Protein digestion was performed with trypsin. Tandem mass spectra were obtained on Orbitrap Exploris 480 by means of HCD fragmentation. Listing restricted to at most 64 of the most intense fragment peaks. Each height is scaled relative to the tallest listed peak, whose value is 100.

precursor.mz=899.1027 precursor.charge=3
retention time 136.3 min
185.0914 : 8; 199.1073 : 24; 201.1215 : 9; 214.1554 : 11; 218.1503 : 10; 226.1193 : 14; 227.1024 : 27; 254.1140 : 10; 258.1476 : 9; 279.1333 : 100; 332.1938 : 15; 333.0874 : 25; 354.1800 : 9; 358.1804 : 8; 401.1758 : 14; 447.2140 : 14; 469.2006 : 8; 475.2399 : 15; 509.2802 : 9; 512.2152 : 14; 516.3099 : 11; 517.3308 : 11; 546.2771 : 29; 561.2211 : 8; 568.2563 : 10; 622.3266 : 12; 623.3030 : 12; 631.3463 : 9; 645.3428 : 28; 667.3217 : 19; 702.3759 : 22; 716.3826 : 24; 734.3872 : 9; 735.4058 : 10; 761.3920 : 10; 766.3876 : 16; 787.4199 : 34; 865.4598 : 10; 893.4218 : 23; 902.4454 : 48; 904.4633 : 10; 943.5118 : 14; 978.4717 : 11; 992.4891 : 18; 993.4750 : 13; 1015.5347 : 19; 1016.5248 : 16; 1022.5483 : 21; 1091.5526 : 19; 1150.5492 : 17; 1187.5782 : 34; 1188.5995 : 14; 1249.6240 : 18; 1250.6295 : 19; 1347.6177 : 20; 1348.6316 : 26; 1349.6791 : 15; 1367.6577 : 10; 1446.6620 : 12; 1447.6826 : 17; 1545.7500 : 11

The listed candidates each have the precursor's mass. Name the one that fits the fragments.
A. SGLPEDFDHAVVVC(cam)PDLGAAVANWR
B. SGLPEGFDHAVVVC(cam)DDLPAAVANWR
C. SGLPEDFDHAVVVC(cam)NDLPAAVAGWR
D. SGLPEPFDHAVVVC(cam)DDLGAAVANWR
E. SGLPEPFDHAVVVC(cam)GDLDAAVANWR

E fits best. Matched b and y ions per candidate: 6 for A, 6 for B, 1 for C, 12 for D and 14 for E.

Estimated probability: 99%
Interpreted peaks:
- 475.2399: y3
- 546.2771: y4
- 645.3428: y5
- 716.3826: y6
- 787.4199: y7
- 902.4454: y8
- 1015.5347: y9
- 1187.5782: y11
- 1347.6177: y12
- 1446.6620: y13
- 1545.7500: y14
- 258.1476: b3
- 1150.5492: b11
- 1249.6240: b12
- 893.4218: precursor-NH3³⁺
- 333.0874: int. C(cam)GD
- 667.3217: int. PFDHAV
- 1250.6295: b12 M+1
- 1348.6316: y12 M+1